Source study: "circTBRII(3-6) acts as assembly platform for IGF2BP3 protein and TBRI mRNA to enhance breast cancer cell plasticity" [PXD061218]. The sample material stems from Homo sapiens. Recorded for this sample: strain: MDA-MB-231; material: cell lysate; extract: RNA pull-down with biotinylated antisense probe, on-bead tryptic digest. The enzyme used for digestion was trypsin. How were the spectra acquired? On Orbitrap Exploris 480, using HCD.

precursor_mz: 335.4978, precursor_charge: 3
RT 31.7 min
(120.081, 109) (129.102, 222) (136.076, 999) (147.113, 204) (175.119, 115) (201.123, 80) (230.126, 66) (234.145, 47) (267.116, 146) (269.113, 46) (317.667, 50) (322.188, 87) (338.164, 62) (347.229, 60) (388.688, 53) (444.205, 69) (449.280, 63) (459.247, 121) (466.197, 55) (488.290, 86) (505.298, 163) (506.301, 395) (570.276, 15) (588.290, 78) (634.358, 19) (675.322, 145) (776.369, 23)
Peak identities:
m/z 120.081: imm F
m/z 175.119: y1
m/z 201.123: a2
m/z 230.126: y3^2
m/z 322.188: y2
m/z 338.164: y5^2
m/z 388.688: y6^2
m/z 444.205: y7-H2O^2
m/z 459.247: y3
m/z 570.276: y4-H2O
m/z 588.290: y4
m/z 675.322: y5
m/z 776.369: y6
Peptide call: VETSEHFR (prob. 99%)
Modified residues: none | Calculated mass: 1003.4723 Da | Intensity explained: 29% | Backbone bonds with an ion: 6 of 7 | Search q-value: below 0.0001 | Protein match: Lamina-associated polypeptide 2, isoforms beta/gamma (TMPO, P42167) | Location: 262-269 | Organism: Homo sapiens | Precursor neutral mass: 1003.472 Da | Residues whose order the peaks leave open: V1-E2